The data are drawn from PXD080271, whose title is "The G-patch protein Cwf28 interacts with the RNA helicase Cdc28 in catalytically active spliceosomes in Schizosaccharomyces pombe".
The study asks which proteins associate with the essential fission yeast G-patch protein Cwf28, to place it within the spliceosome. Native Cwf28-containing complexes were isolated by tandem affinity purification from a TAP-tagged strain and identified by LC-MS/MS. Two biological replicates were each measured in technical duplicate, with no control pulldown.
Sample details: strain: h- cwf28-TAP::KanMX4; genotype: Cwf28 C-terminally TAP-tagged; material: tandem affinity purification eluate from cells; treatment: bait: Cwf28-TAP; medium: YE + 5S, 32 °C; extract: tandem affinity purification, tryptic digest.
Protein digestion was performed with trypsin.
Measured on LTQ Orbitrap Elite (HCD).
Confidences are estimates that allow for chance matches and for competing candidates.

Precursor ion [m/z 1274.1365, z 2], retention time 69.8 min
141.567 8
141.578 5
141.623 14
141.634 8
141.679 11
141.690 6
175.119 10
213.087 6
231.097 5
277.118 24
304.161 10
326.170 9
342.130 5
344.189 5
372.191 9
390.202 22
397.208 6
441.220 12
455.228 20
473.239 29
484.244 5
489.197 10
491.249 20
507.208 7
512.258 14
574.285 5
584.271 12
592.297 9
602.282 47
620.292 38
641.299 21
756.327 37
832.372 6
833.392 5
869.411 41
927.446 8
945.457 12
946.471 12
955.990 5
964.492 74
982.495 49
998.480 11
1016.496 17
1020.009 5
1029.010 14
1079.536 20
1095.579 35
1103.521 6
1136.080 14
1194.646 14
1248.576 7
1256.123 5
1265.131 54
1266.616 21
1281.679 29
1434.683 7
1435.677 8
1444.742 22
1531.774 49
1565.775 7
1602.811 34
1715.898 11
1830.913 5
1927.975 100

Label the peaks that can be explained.
1927.975: y17; 964.492: y17^2; 1265.131: precursor-18^2; 982.495: y8; 1531.774: y13; 602.282: b5-18; 869.411: y7; 620.292: b5; 756.327: y6; 1095.579: y9; 1602.811: y14; 1281.679: y11; 473.239: b4-18; 277.118: b2; 390.202: b3; 1444.742: y12; 641.299: y5; 1079.536: y19^2; 491.249: b4; 1016.496: b9; 1136.080: y20^2; 512.258: y4; 1029.010: y18^2; 1194.646: y10; 945.457: b8; 441.220: y3; 998.480: b9-18; 1715.898: y15; 175.119: y1; 304.161: y2; 326.170: PDL internal; 592.297: a5; 372.191: b3-18; 1435.677: b13-18 isotope; 927.446: b8-18; 1434.683: b13-18; 1565.775: b14; 1248.576: b11-18; 832.372: b7; 397.208: PDLA internal; 1103.521: b10; 213.087: PD internal; 231.097: TE internal; 1830.913: y16; 1020.009: y18-18^2; 342.130: EPD internal; 484.244: PDLAS internal

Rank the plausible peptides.
EFLTEPDLASYSVIIIDEAHER
Reliability: firm, 99%

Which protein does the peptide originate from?
Pre-mRNA-splicing factor ATP-dependent RNA helicase-like protein cdc28 (cdc28, Q10752), residues 523 to 544.

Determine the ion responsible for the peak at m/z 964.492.
m/z 964.492 is due to y17^2, that is, the last 17 residues (PDLASYSVIIIDEAHER), charge 2+.

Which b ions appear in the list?
b2, b3, b4, b5, b7, b8, b9, b10 and b14.